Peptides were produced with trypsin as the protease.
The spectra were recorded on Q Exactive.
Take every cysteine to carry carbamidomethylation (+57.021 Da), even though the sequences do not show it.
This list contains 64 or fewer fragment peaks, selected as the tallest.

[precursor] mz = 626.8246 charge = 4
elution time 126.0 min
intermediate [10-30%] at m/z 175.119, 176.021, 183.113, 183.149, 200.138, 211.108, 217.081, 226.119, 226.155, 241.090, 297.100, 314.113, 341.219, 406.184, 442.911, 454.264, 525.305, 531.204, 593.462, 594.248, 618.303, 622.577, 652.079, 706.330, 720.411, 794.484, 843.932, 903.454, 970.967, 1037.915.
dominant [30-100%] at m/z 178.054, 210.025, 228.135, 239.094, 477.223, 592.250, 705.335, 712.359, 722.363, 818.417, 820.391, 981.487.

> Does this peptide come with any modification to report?
No, none.

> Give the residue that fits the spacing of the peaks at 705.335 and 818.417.
The two peaks differ by 113.082; this matches leucine or isoleucine (L/I), residue mass 113.084.

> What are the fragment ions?
228.135 is b2; 592.250 is y5; 705.335 is y6; 477.223 is y4; 818.417 is y7; 981.487 is y8; 820.391 is y14++; 712.359 is y12++; 200.138 is a2; 211.108 is b2-NH3; 525.305 is int. PKDLA; 622.577 is prec-NH3++++; 794.484 is b7; 217.081 is int. SE; 175.119 is y1; 406.184 is y3; 843.932 is b15++; 454.264 is int. IPKD; 341.219 is b3; 226.155 is int. PK; 903.454 is y16-H2O++

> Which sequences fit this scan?
LNIPKDLASEEANKYLIDACAR
Reliability: 0.99

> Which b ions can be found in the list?
b2, b3, b7 and b15.

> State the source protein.
Lysine--tRNA ligase, cytoplasmic (At3g11710, Q9ZPI1), residues 442 to 463; the same sequence is also encoded elsewhere (other genes: 1).